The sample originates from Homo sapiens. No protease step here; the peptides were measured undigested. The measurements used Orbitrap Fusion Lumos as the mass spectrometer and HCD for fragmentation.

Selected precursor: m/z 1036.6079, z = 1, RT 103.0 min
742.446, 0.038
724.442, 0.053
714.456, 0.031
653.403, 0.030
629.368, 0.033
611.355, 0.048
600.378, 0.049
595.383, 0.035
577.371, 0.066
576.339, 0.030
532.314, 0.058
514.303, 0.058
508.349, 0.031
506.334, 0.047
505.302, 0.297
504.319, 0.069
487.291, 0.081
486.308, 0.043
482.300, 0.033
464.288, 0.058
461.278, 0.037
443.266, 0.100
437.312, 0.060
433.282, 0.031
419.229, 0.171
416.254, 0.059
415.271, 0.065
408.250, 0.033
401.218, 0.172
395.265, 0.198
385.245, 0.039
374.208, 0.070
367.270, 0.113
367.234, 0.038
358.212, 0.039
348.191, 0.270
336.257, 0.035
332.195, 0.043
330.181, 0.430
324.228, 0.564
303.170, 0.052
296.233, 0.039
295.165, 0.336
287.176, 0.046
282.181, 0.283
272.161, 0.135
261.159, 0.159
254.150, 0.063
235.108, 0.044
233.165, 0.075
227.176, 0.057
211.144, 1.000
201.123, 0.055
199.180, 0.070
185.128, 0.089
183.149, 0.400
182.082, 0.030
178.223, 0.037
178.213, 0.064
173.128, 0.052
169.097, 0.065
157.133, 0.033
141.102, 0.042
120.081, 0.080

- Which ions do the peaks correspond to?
  182.082 y1 | 295.165 y2 | 408.250 y3 | 505.302 y4 | 576.339 y5 | 261.159 b2 | 348.191 b3 | 461.278 b4 | 532.314 b5 | 629.368 b6 | 742.446 b7 | 487.291 y4-H2O | 443.266 b4-H2O | 514.303 b5-H2O | 611.355 b6-H2O | 724.442 b7-H2O | 233.165 a2 | 433.282 a4 | 504.319 a5 | 714.456 a7 | 254.150 int SIA-H2O | 272.161 int SIA | 282.181 int IAP | 324.228 int PLI | 395.265 int IAPL | 419.229 int FSIA | 120.081 F immonium

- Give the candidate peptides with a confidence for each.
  {"LFSIAPLIY": "confident, 99%"}

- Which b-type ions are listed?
  b2, b3, b4, b5, b6 and b7.